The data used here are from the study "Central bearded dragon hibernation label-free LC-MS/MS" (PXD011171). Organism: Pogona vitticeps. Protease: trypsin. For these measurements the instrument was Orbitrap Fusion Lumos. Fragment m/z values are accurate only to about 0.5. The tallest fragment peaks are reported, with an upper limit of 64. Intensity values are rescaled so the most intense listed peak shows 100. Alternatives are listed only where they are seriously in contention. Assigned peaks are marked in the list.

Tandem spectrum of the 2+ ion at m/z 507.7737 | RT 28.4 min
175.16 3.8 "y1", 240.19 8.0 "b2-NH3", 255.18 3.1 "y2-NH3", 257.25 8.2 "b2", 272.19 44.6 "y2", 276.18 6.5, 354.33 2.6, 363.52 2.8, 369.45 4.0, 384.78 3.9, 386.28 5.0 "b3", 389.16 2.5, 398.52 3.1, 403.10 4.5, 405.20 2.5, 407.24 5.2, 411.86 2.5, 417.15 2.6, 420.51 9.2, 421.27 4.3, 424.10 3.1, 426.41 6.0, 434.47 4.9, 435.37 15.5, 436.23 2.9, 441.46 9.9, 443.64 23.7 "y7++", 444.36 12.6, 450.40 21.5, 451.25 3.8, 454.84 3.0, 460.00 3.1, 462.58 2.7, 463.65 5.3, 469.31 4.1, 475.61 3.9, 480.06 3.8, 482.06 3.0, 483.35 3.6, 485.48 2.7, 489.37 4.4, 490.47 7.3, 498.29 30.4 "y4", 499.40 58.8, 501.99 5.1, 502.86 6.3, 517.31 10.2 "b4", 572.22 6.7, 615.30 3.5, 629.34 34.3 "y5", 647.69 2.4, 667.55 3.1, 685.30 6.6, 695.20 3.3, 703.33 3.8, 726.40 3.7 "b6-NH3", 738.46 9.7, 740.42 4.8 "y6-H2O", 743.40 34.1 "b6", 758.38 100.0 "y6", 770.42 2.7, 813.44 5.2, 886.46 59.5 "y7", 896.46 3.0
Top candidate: KKEMPEPR, 99%
Modifications: none
Formula: C43H75N13O13S
Backbone bonds with an ion: 6 of 7
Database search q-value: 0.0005
Protein: Neurosecretory protein VGF (VGF, A0A6J0TCD3)
Protein positions: 465-472
Protein's organism: Pogona vitticeps
Measured neutral mass: 1013.533 Da